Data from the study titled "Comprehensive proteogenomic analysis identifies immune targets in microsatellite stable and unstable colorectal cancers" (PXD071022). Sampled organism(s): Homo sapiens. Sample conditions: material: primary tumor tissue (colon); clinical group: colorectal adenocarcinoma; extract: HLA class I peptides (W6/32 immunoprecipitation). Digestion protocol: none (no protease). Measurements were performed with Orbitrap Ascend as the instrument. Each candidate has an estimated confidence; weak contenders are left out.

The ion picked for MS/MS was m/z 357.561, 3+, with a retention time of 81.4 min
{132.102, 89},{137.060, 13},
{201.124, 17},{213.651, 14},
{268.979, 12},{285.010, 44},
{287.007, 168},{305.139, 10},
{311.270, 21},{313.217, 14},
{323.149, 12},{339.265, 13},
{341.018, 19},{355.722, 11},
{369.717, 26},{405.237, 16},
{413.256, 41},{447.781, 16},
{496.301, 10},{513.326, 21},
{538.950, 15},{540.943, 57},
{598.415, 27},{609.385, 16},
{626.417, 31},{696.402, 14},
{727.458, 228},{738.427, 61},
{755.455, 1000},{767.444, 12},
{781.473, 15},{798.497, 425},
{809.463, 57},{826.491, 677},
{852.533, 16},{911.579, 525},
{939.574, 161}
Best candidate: RIRSIEALL
Match probability: 99%
Theoretical neutral mass: 1069.6608 Da; Matched intensity: 85%; Source protein: Ribosome-binding protein 1 (RRBP1, Q9P2E9); Position in protein: 956-964; Measured neutral mass: 1069.661 Da; Order taken from the database: R1-R3, I5-E6
Ion assignments: y1+ (132.102) | internal-SI (201.124) | b3++ (213.651) | b6-NH3++ (369.717) | b7-NH3++ (405.237) | b4-NH3+ (496.301) | b4+ (513.326) | b5-NH3+ (609.385) | a6+ (727.458) | b6-NH3+ (738.427) | b6+ (755.455) | a7+ (798.497) | b7-NH3+ (809.463) | b7+ (826.491) | a8+ (911.579) | b8+ (939.574)